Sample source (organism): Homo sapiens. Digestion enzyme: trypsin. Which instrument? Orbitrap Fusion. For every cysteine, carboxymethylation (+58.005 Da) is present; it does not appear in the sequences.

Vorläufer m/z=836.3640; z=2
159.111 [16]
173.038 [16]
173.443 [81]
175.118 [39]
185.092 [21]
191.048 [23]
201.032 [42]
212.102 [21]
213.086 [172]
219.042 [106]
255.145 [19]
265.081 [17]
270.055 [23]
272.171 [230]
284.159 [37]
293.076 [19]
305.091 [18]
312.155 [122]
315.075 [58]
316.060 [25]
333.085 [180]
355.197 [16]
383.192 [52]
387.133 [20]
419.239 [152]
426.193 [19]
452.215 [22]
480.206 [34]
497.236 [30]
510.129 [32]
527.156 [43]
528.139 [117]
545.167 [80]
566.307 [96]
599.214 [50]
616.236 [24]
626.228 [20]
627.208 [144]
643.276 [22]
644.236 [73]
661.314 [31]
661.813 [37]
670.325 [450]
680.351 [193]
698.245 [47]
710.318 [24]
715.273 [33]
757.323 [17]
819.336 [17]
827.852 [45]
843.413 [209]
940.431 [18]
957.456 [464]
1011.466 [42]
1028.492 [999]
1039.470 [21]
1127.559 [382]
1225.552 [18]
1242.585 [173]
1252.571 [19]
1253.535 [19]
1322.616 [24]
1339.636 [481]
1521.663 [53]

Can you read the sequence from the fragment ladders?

The precursor sits at m/z 836.3640 with charge 2+, so the neutral mass is 1670.713 Da.

Start at 19.018 (water plus a proton) and follow the y series from the C-terminus:
y1 175.118: +156.100 = R
y2 272.171: +97.053 = P
y3 419.239: +147.068 = F
y4 566.307: +147.068 = F
y5 680.351: +114.044 = N
y6 843.413: +163.062 = Y
y7 957.456: +114.043 = N
y8 1028.492: +71.036 = A
y9 1127.559: +99.067 = V
y10 1242.585: +115.026 = D
y11 1339.636: +97.051 = P
Beyond the last y ion, up to the whole peptide (MH+): 332.08 = residues left unassigned

b ladder (N-terminus first), start = proton (1.007):
b2 219.042: +218.035 = a gap (could be C(+58.01) + G, in either order)
b3 333.085: +114.043 = N
b5 545.167: +212.082 = a gap (could be D + P, in either order)
b6 644.236: +99.069 = V
b7 715.273: +71.037 = A

So far the sequence reads [218.035 Da]NPDVANYNFFPR, with masses in place of the unread parts.

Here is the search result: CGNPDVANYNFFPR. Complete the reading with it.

218.035 = C[+58.0055]G (calculated 218.036)
Calculated mass 1670.715 Da; observed 1670.713 Da.

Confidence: 99%
Ion assignments:
1028.492,y8
1339.636,y11
957.456,y7
670.325,y11^2
1127.559,y9
272.171,y2
843.413,y6
680.351,y5
333.085,b3
1242.585,y10
213.086,internal-PD
419.239,y3
627.208,b6-NH3
312.155,internal-PDV
528.139,b5-NH3
219.042,b2
566.307,y4
545.167,b5
644.236,b6
315.075,b3-H2O
383.192,internal-PDVA
698.245,b7-NH3
827.852,prec-NH3^2
527.156,b5-H2O
201.032,b2-H2O
1011.466,y8-NH3
175.118,y1
661.813,y11-NH3^2
715.273,b7
661.314,y11-H2O^2
497.236,internal-PDVAN
316.060,b3-NH3
616.236,a6
1322.616,y11-NH3
191.048,a2
212.102,internal-NP
185.092,internal-PD-CO
626.228,b6-H2O
255.145,y2-NH3
305.091,a3
1225.552,y10-NH3
940.431,y7-NH3